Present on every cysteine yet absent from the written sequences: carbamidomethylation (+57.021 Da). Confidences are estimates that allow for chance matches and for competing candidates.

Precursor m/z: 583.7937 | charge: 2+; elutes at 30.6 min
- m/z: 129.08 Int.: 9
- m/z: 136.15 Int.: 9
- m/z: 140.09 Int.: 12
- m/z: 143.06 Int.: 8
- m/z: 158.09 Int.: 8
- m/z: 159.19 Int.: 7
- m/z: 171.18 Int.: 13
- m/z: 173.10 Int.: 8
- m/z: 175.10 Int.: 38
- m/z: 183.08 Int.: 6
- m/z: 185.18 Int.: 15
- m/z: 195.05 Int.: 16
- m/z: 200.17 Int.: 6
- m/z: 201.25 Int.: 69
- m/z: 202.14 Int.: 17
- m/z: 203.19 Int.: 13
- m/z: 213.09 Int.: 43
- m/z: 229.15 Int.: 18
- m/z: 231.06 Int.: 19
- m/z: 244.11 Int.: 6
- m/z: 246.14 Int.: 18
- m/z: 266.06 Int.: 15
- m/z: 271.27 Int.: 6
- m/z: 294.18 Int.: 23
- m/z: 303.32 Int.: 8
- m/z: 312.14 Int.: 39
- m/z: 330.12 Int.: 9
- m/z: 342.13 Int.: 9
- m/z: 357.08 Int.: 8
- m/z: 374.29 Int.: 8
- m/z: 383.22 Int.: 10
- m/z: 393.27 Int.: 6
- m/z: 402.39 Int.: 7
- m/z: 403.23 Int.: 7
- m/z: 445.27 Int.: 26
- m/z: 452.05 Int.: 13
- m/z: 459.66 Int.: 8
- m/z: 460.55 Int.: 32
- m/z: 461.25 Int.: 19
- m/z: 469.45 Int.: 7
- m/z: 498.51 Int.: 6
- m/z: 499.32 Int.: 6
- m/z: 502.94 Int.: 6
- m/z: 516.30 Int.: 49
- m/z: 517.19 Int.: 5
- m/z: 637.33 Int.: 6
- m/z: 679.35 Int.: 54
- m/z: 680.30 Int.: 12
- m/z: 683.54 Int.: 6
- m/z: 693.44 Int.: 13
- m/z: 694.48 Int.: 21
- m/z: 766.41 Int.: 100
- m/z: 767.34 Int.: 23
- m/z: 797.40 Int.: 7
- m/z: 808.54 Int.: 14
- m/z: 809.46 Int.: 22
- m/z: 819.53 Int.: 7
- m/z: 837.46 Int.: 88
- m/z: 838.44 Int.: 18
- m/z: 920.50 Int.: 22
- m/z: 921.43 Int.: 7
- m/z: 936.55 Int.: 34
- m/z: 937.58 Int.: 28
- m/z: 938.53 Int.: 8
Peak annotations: 766.41 (y7), 837.46 (y8), 679.35 (y6), 516.30 (y5), 213.09 (b2-H2O), 312.14 (b3-H2O), 175.10 (y1), 936.55 (y9), 445.27 (y4), 767.34 (y7 13C), 231.06 (b2), 246.14 (y2), 838.44 (y8 13C), 229.15 (y2-NH3), 680.30 (y6 13C), 383.22 (b4-H2O), 330.12 (b3), 136.15 (imm Y), 374.29 (y3), 158.09 (y1-NH3), 819.53 (y8-H2O), 921.43 (b9), 499.32 (y5-NH3), 517.19 (y5 13C)
Likeliest peptide: ETVASYAAQAR
Match confidence: confident
Mods: none
Chemical formula: C49H79N15O18
Precursor error: +0.1 ppm
Matched intensity: 55%
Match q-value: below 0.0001
Precursor neutral mass: 1165.573 Da
Order taken from the database: E1-T2

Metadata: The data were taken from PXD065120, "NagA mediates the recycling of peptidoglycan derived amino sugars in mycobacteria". Species of origin: Mycolicibacterium smegmatis. Sample conditions: material: whole cells; medium: Middlebrook 7H9; time: mid-exponential phase (OD600 0.8); genotype: nagA deletion mutant. The peptides come from proteins digested with trypsin. The instrument was Orbitrap Fusion. Fragment masses are of low resolution, good to about 0.5 m/z.